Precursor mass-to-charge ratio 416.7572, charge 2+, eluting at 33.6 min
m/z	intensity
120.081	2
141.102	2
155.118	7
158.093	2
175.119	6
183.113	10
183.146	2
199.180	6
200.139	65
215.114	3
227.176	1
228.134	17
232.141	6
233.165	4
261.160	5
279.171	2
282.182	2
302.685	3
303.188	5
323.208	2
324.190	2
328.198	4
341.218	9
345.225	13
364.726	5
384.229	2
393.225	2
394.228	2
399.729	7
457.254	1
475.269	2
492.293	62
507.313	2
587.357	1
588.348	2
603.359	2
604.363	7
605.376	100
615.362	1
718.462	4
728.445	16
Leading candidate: NLLFLGR
Assignment confidence: 99%
Calculated mass: 831.4967 Da | Mass error: +3.8 ppm | Share of listed intensity explained: 80% | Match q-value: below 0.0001 | Source protein: ROK family protein (Amuc_0590, B2UPF0) | Position in protein: 402-408 | Species: Akkermansia muciniphila | Precursor neutral mass: 831.500 Da | Residues the ladder does not order: none
Annotated peaks: 605.376 y(5), 200.139 a(2), 492.293 y(4), 228.134 b(2), 345.225 y(3), 341.218 b(3), 232.141 y(2), 175.119 y(1), 199.180 int LL-CO, 261.160 int LF, 233.165 int LF-CO, 328.198 y(3)-NH3, 718.462 y(6), 215.114 y(2)-NH3, 120.081 imm. F, 475.269 y(4)-NH3, 324.190 b(3)-NH3, 158.093 y(1)-NH3, 588.348 y(5)-NH3, 323.208 b(3)-H2O, 227.176 int LL

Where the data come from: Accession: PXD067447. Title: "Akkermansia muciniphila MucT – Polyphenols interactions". organism=Akkermansia muciniphila ATCC BAA-835. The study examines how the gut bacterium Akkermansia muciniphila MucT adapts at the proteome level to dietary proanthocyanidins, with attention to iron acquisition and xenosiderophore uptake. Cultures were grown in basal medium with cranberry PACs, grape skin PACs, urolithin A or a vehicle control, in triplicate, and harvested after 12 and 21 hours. Experimental condition: strain: MucT (ATCC BAA-835); material: cells; medium: basal medium; treatment: vehicle control; time: 21 h. Digestion enzyme: trypsin. For these measurements the instrument was Orbitrap Exploris 480 and fragmentation was done by HCD.